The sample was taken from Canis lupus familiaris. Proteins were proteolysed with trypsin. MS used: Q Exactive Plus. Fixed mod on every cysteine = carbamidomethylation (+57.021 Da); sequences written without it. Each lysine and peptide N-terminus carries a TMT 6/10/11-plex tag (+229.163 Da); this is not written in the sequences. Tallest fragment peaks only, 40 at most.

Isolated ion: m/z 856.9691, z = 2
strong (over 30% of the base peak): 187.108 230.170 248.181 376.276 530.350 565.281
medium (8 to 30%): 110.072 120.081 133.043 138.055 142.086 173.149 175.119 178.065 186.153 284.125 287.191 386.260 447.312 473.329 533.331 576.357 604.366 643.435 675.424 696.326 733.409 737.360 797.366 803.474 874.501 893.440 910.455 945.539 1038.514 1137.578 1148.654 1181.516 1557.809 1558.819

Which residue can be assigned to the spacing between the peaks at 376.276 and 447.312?
Observed difference: 71.036. Matching residue: alanine (A). Residue mass: 71.037.

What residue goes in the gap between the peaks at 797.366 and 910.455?
Measured gap 113.089 versus residue mass 113.084: a match to leucine or isoleucine (L/I).

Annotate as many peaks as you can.
376.276 y1 +K | 447.312 y2 +A | 576.357 y3 +E | 675.424 y4 +V | 803.474 y5 +Q | 1148.654 y8 +MTI | 287.191 b1 +G | 565.281 b3 +YD | 696.326 b4 +M | 797.366 b5 +T | 910.455 b6 +I | 1038.514 b7 +Q | 1137.578 b8 +V | 230.170 tag ion

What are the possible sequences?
{"GYDMTIQVEAK": "firm, 99%"}

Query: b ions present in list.
b1, b3, b4, b5, b6, b7 and b8.

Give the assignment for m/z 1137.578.
The peak at m/z 1137.578 belongs to b8, i.e. the first 8 residues (GYDMTIQV), charge 1+.